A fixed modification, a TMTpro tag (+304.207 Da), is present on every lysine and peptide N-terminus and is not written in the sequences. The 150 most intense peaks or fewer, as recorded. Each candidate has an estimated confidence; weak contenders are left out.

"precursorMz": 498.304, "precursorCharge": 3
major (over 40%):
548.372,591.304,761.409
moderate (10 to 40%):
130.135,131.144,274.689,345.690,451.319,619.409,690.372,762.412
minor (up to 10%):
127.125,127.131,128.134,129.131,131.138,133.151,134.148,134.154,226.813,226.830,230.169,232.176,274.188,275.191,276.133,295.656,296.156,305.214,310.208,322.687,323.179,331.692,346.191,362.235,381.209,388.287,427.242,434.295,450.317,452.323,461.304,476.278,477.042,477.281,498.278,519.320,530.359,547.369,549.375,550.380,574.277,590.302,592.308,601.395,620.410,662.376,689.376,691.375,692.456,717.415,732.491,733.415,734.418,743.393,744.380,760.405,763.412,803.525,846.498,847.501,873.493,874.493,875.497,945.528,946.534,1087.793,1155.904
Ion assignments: y1+ +K (451.319), y2+ +P (548.372), y2++ (274.689), y3+ +A (619.409), y3++ (310.208), y4+ +L (732.491), y5+ +A (803.525), b1+ +G (362.235), b2+ +N (476.278), b3+ +D (591.304), b4+ +V (690.372), b5+ +A (761.409), b6+ +L (874.493), b7+ +A (945.528), y1-NH3+ (434.295), y2-H2O+ (530.359), y3-H2O+ (601.395), b3-NH3+ (574.277), b5-H2O+ (743.393), b5-NH3+ (744.380), a4+ (662.376), a5+ (733.415), a6+ (846.498), cleaved tag (305.214), reporter (127.125), reporter (127.131), reporter (128.134), reporter (129.131), reporter (130.135), reporter (131.138), reporter (131.144), reporter (133.151), reporter (134.148), reporter (134.154), y2++ iso1 (275.191), y1+ iso1 (452.323), b2+ iso1 (477.281), y2+ iso1 (549.375), y2+ iso2 (550.380), b3+ iso1 (592.308), y3+ iso1 (620.410), b4+ iso1 (691.375), a5+ iso1 (734.418), b5+ iso1 (762.412), b5+ iso2 (763.412), a6+ iso1 (847.501), b6+ iso1 (875.497), b7+ iso1 (946.534)
Best candidate: GNDVALAPK, almost certain, 99%
PTMs: only the fixed ones | Formula: C54[13C]14H115N13[15N]4O19 | Explained intensity: 87% | Bond coverage: 8 of 8 | Protein match: Arginine N-succinyltransferase (astA, Q6MRF7) | Precursor neutral mass: 1491.890 Da | Residues whose order the peaks leave open: none

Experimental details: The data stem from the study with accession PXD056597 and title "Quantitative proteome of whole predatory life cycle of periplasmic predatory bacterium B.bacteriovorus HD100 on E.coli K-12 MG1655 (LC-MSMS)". The biological source of the sample is Bdellovibrio bacteriovorus HD100. The sample: strain: HD100 and K-12 MG1655; material: cell pellet; genotype: wild type; medium: Ca/HEPES buffer. Proteolytic enzyme: trypsin. For these measurements the instrument was Orbitrap Fusion Lumos.